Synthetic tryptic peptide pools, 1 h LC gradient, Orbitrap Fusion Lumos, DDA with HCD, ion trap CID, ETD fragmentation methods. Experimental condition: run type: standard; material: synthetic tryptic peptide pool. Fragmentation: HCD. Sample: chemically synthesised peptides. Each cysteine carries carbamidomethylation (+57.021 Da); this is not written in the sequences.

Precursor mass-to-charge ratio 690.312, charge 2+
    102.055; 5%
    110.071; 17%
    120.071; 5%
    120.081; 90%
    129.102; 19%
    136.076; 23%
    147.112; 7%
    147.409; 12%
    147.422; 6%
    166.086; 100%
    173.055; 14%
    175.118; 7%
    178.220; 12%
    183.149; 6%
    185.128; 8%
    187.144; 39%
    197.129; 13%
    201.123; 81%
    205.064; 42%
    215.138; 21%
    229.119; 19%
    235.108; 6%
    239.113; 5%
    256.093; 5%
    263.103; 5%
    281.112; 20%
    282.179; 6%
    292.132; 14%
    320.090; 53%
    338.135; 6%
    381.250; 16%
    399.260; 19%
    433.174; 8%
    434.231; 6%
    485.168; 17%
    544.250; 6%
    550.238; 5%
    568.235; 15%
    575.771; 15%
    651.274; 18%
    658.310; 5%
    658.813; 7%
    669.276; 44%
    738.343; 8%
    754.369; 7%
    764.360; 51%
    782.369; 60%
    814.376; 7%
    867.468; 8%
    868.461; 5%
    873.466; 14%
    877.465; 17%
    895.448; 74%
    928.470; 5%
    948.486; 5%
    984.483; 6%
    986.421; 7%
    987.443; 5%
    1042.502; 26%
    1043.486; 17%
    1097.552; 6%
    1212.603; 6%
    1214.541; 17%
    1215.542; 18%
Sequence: DLDSHTLIM(ox)GDF [very high, 99%]
Modified residues: oxidation on M9; Formula: C59H90N14O22S; Monoisotopic mass: 1378.6075 Da; Measured neutral mass: 1378.609 Da; Peptide ends: one end was not made by the enzyme; Order taken from the database: D1-L2, D3-H5
Ion assignments:
    102.055; 5% [n/a]
    110.071; 17% [imm. H]
    120.071; 5% [n/a]
    120.081; 90% [imm. F]
    129.102; 19% [n/a]
    136.076; 23% [n/a]
    147.112; 7% [n/a]
    147.409; 12% [n/a]
    147.422; 6% [n/a]
    166.086; 100% [y1]
    173.055; 14% [int. GD]
    175.118; 7% [n/a]
    178.220; 12% [n/a]
    183.149; 6% [n/a]
    185.128; 8% [n/a]
    187.144; 39% [int. TL-CO]
    197.129; 13% [int. TL-H2O]
    201.123; 81% [a2]
    205.064; 42% [int. M(ox)G]
    215.138; 21% [int. TL]
    229.119; 19% [b2]
    235.108; 6% [n/a]
    239.113; 5% [int. HT]
    256.093; 5% [n/a]
    263.103; 5% [y2-H2O]
    281.112; 20% [y2]
    282.179; 6% [n/a]
    292.132; 14% [n/a]
    320.090; 53% [int. M(ox)GD]
    338.135; 6% [y3]
    381.250; 16% [n/a]
    399.260; 19% [n/a]
    433.174; 8% [int. IM(ox)GD]
    434.231; 6% [n/a]
    485.168; 17% [y4]
    544.250; 6% [n/a]
    550.238; 5% [n/a]
    568.235; 15% [b5]
    575.771; 15% [n/a]
    651.274; 18% [b6-H2O]
    658.310; 5% [precursor-CH4SO²⁺]
    658.813; 7% [precursor-CH4SO²⁺+i]
    669.276; 44% [b6]
    738.343; 8% [n/a]
    754.369; 7% [a7]
    764.360; 51% [b7-H2O]
    782.369; 60% [b7]
    814.376; 7% [n/a]
    867.468; 8% [a8]
    868.461; 5% [a8+i]
    873.466; 14% [n/a]
    877.465; 17% [n/a]
    895.448; 74% [b8]
    928.470; 5% [n/a]
    948.486; 5% [n/a]
    984.483; 6% [n/a]
    986.421; 7% [n/a]
    987.443; 5% [n/a]
    1042.502; 26% [b9]
    1043.486; 17% [n/a]
    1097.552; 6% [n/a]
    1212.603; 6% [n/a]
    1214.541; 17% [b11]
    1215.542; 18% [b11+i]